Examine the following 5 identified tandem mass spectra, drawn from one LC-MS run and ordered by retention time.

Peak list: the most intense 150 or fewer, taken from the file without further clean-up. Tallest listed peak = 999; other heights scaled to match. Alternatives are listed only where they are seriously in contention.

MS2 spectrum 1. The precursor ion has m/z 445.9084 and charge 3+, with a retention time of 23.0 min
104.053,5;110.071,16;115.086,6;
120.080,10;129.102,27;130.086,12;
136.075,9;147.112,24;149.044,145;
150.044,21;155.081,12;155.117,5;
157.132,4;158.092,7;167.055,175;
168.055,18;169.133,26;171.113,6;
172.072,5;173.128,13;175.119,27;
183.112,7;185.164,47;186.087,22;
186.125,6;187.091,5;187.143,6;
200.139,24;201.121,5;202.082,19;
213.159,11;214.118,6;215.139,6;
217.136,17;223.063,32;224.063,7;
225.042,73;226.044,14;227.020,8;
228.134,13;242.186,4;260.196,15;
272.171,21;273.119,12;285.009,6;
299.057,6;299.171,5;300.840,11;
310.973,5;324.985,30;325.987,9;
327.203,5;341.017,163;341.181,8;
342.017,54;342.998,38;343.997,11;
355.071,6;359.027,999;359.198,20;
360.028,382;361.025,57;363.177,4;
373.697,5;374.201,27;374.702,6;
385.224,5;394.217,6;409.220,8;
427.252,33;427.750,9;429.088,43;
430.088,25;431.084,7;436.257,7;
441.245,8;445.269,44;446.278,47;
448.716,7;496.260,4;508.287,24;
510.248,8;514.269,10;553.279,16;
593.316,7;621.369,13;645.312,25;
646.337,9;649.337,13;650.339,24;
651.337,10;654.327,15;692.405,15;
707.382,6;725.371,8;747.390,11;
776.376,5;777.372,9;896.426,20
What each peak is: 175.119 (y1), 359.198 (y3), 496.260 (y4), 553.279 (y5), 654.327 (y6), 725.371 (y7), 896.426 (y9), 448.716 (y9^2), 213.159 (b2), 327.203 (b3), 158.092 (y1-17), 185.164 (a2), 110.071 (Imm-H)
Proposed peptide: LVNLGNATGHPSR
ID confidence: fairly high
Formula: C56H94N20O18
Monoisotopic mass: 1334.7055 Da
Precursor neutral mass: 1334.703 Da

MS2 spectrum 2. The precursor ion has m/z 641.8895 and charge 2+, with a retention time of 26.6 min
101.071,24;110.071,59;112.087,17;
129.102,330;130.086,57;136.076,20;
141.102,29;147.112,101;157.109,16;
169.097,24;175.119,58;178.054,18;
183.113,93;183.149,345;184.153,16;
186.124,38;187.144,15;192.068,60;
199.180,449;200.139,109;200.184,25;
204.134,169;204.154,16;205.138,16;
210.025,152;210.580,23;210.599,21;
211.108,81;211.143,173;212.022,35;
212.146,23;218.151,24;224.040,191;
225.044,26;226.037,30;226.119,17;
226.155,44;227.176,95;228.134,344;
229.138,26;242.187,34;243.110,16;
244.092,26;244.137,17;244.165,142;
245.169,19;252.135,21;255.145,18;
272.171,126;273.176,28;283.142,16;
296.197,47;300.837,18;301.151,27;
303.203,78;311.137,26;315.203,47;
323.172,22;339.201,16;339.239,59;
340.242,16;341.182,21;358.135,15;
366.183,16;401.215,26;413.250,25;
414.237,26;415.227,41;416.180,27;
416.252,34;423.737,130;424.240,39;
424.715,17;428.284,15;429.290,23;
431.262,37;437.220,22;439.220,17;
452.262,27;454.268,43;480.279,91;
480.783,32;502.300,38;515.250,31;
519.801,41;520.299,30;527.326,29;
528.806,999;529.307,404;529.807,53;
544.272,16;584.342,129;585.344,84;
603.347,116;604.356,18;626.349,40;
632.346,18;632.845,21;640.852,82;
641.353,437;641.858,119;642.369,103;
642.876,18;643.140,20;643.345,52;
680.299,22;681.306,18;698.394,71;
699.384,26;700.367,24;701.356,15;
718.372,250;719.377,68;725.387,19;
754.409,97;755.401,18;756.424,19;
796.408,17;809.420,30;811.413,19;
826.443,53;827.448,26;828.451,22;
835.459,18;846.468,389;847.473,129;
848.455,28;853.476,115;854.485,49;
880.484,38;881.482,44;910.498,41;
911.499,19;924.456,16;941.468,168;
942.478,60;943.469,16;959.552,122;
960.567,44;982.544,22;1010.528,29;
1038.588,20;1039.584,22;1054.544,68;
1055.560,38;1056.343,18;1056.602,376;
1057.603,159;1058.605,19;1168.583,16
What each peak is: 147.112 (y1), 204.134 (y2), 303.203 (y3), 431.262 (y4), 502.300 (y5), 603.347 (y6), 718.372 (y7), 846.468 (y8), 423.737 (y8^2), 959.552 (y9), 480.279 (y9^2), 1056.602 (y10), 528.806 (y10^2), 227.176 (b2), 129.102 (y1-18), 130.086 (y1-17), 186.124 (y2-18), 413.250 (y4-18), 414.237 (y4-17), 700.367 (y7-18), 415.227 (y8-17^2), 1038.588 (y10-18), 1039.584 (y10-17), 519.801 (y10-18^2), 199.180 (a2), 183.149 (int(IP-28)), 211.143 (int(IP)), 242.187 (int(LK)), 283.142 (int(TAQ-18)), 301.151 (int(TAQ)), 339.239 (int(PLK)), 416.180 (int(DTAQ)), 454.268 (int(PLKD)), 626.349 (int(PLKDTA)), 101.071 (Imm-Q), 184.153 (int(IP-28)+i), 200.184 (a2+i), 205.138 (y2+i), 212.146 (int(IP)+i), 340.242 (int(PLK)+i), 424.240 (y8^2+i), 480.783 (y9^2+i), 520.299 (y10-18^2+i), 529.307 (y10^2+i), 529.807 (y10^2+2i), 719.377 (y7+i), 847.473 (y8+i), 1057.603 (y10+i), 1058.605 (y10+2i)
Proposed peptide: LIPLKDTAQVGK
ID confidence: high
Formula: C58H103N15O17
Monoisotopic mass: 1281.7656 Da
Precursor neutral mass: 1281.764 Da
Likely co-fragmented peptide: LNIDQNPATAPK, charge 2, m/z 641.35; its peaks: 228.134 (b2), 244.165 (y2), 315.203 (y3), 416.252 (y4), 584.342 (y6), 826.443 (y8), 941.468 (y9)

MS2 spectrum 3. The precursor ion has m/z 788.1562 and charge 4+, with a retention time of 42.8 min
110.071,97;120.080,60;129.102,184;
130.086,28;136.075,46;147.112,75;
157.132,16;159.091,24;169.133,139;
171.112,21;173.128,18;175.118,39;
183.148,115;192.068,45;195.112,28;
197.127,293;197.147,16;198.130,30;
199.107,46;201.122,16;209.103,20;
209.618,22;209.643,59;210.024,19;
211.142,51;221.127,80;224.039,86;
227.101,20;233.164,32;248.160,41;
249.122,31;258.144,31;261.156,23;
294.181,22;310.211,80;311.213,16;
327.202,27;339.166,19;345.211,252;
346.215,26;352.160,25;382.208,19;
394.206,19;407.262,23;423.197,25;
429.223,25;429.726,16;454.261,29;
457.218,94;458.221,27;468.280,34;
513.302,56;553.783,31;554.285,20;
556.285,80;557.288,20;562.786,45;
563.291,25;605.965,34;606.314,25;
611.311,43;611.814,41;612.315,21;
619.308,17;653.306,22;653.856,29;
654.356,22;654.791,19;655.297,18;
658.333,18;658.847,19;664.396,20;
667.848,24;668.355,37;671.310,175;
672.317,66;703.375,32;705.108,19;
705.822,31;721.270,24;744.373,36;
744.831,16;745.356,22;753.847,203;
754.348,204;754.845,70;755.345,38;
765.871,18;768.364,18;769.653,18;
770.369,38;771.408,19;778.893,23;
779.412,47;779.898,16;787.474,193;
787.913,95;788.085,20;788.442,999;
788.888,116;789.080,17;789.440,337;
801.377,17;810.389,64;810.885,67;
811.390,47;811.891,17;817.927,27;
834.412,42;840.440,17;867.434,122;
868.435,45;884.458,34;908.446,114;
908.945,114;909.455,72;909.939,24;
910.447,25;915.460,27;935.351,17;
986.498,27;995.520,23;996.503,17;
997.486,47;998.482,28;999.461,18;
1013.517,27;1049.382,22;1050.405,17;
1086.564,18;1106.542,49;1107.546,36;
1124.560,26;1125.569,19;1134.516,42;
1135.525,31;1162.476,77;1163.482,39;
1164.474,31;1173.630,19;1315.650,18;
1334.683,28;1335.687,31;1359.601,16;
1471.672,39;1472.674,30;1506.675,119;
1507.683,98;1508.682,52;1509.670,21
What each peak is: 147.112 (y1), 248.160 (y2), 345.211 (y3), 703.375 (y7), 834.412 (y8), 997.486 (y9), 1134.516 (y10), 654.791 (y11^2), 1506.675 (y13), 753.847 (y13^2), 810.389 (y14^2), 908.446 (y16^2), 605.965 (y16^3), 1013.517 (y18^2), 249.122 (b2), 457.218 (b4), 556.285 (b5), 671.310 (b6), 768.364 (b7), 867.434 (b8), 995.520 (b9), 1124.560 (b10), 562.786 (b10^2), 611.311 (b11^2), 1334.683 (b12), 667.848 (b12^2), 129.102 (y1-18), 130.086 (y1-17), 327.202 (y3-18), 744.831 (y13-18^2), 801.377 (y14-18^2), 653.306 (b6-18), 1106.542 (b10-18), 553.783 (b10-18^2), 658.847 (b12-18^2), 221.127 (a2), 429.223 (a4), 169.133 (int(PV-28)), 171.112 (int(GI)), 183.148 (int(PI-28)), 197.127 (int(PV)), 199.107 (int(PT)), 209.103 (int(AH)), 211.142 (int(PI)), 227.101 (int(EP)), 258.144 (int(KE)), 310.211 (int(IPV)), 352.160 (int(HVD)), 407.262 (int(PIPV)), 423.197 (int(AHVD)), 454.261 (int(PVKE)), 468.280 (int(KEPI)), 664.396 (int(PVKEPI)), 110.071 (Imm-H), 120.080 (Imm-F), 136.075 (Imm-Y), 198.130 (int(PV)+i), 311.213 (int(IPV)+i), 346.215 (y3+i), 458.221 (b4+i), 554.285 (b10-18^2+i), 557.288 (b5+i), 563.291 (b10^2+i), 611.814 (b11^2+i), 612.315 (b11^2+2i), 655.297 (y11^2+i), 668.355 (b12^2+i), 672.317 (b6+i), 754.348 (y13^2+i), 754.845 (y13^2+2i), 755.345 (y13^2+3i), 810.885 (y14^2+i), 811.390 (y14^2+2i), 811.891 (y14^2+3i), 868.435 (b8+i), 908.945 (y16^2+i), 998.482 (y9+i), 1107.546 (b10-18+i), 1125.569 (b10+i), 1135.525 (y10+i), 1335.687 (b12+i), 1507.683 (y13+i), 1508.682 (y13+2i)
Proposed peptide: TFAHVDPVKEPIPVIPTC[+71.0371]HYMMGGIPTK
ID confidence: fairly high
Precursor neutral mass: 3148.596 Da

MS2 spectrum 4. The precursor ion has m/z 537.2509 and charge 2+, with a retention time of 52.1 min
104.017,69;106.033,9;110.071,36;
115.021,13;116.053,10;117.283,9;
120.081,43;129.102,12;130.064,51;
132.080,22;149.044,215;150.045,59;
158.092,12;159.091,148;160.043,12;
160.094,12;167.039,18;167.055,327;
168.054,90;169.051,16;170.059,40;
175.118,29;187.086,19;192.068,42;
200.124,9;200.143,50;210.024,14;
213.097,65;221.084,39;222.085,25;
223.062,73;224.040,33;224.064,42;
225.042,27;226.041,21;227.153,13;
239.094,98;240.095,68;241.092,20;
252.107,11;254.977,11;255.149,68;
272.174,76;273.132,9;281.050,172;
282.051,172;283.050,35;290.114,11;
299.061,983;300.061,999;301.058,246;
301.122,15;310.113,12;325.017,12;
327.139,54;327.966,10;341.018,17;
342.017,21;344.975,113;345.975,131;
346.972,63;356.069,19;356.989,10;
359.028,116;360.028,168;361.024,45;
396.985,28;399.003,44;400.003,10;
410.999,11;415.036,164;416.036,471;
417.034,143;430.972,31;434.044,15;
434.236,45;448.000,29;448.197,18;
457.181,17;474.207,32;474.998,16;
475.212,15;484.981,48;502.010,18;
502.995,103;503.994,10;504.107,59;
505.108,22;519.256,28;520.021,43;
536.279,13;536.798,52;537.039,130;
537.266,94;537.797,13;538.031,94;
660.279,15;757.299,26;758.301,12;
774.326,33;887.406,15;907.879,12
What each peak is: 213.097 (y2), 327.139 (y3), 474.207 (y4), 660.279 (y5), 774.326 (y6), 887.406 (y7), 310.113 (y3-17), 457.181 (y4-17), 757.299 (y6-17), 272.174 (a2), 110.071 (Imm-H), 120.081 (Imm-F), 159.091 (Imm-W), 160.094 (Imm-W+i), 475.212 (y4+i), 758.301 (y6-17+i)
Proposed peptide: WLNWFNHG
ID confidence: fairly high
Formula: C53H64N14O11
Monoisotopic mass: 1072.4879 Da
Precursor neutral mass: 1072.487 Da

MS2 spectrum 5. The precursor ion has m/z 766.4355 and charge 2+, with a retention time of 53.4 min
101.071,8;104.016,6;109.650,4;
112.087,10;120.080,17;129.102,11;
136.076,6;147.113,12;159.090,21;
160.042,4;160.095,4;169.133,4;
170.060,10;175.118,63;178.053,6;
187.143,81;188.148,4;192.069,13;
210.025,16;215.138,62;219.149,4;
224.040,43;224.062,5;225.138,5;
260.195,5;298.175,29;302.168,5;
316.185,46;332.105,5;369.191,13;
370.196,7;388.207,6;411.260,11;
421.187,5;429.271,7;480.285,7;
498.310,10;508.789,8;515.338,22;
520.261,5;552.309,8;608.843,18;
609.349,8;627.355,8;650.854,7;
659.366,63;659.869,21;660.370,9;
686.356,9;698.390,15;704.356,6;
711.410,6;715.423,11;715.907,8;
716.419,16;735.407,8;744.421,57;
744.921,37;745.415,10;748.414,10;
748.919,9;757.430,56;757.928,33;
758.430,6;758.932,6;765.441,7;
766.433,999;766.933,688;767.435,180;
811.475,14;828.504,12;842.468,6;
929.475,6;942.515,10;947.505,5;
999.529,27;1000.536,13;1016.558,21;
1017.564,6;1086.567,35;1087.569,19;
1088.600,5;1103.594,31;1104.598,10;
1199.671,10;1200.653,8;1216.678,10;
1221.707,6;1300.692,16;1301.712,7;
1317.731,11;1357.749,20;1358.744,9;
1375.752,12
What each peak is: 175.118 (y1), 515.338 (y4), 715.423 (y6), 828.504 (y7), 1016.558 (y9), 508.789 (y9^2), 1103.594 (y10), 552.309 (y10^2), 1216.678 (y11), 608.843 (y11^2), 1317.731 (y12), 659.366 (y12^2), 715.907 (y13^2), 215.138 (b2), 316.185 (b3), 429.271 (b4), 704.356 (b7), 1357.749 (b13), 498.310 (y4-17), 627.355 (y5-17), 698.390 (y6-17), 811.475 (y7-17), 942.515 (y8-17), 1086.567 (y10-17), 1199.671 (y11-17), 1300.692 (y12-17), 650.854 (y12-17^2), 298.175 (b3-18), 411.260 (b4-18), 686.356 (b7-18), 999.529 (b10-18), 187.143 (a2), 757.430 (precursor-18^2), 766.433 (precursor^2), 302.168 (int(TLS)), 112.087 (Imm-R-17), 188.148 (a2+i), 609.349 (y11^2+i), 659.869 (y12^2+i), 660.370 (y12^2+2i), 757.928 (precursor-18^2+i), 758.430 (precursor-18^2+2i), 758.932 (precursor-18^2+3i), 766.933 (precursor^2+i), 767.435 (precursor^2+2i), 1000.536 (b10-18+i), 1017.564 (y9+i), 1087.569 (y10-17+i), 1104.598 (y10+i), 1358.744 (b13+i)
Proposed peptide: TLTLSGMLAEAIRR
ID confidence: high
Formula: C65H118N20O20S
Monoisotopic mass: 1530.8552 Da
Precursor neutral mass: 1530.856 Da

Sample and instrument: Digestion: trypsin. Instrument | Q Exactive HF.